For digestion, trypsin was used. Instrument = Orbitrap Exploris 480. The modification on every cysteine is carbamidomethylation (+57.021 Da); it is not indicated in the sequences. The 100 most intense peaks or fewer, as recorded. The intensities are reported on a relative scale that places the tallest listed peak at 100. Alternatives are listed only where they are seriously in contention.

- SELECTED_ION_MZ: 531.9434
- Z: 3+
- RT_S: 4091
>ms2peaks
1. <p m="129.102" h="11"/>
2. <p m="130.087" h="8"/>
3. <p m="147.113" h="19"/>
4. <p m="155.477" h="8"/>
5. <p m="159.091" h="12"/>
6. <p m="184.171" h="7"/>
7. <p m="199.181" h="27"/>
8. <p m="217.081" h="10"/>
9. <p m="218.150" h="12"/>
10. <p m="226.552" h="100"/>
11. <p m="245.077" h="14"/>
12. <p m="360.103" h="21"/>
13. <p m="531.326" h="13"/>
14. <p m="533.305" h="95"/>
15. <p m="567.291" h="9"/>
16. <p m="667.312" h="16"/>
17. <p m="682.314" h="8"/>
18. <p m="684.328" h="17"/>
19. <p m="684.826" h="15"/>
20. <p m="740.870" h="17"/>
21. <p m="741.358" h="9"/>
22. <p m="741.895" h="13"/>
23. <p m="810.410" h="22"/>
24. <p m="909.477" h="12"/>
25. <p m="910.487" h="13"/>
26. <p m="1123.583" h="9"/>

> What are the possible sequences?
ILDEN[Deamidated]VVKDYWAK
How sure: 95%

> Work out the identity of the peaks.
199.181 a2, 810.410 y6, 360.103 internal DEN[Deamidated], 147.113 y1, 740.870 y12²⁺, 684.328 y11²⁺, 684.826 y11²⁺ iso1, 245.077 internal DE, 910.487 y7 iso1, 218.150 y2, 909.477 y7, 159.091 imm W, 129.102 y1-H2O, 217.081 internal DE-CO, 1123.583 y9, 567.291 y4, 682.314 y5, 130.087 y1-NH3

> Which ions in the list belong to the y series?
y1, y2, y4, y5, y6, y7, y9, y11 and y12.

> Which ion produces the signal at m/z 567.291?
The peak at m/z 567.291 belongs to y4, i.e. the last 4 residues (YWAK), charge 1+.

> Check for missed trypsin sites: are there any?
The missed-cleavage count is 1, with no cut after K8.

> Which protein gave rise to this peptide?
ABC transporter substrate-binding protein (ENL60_01750, A0A7V4KD55, Fervidobacterium pennivorans), residues 516 to 528 (other genes whose proteins hold it: 1).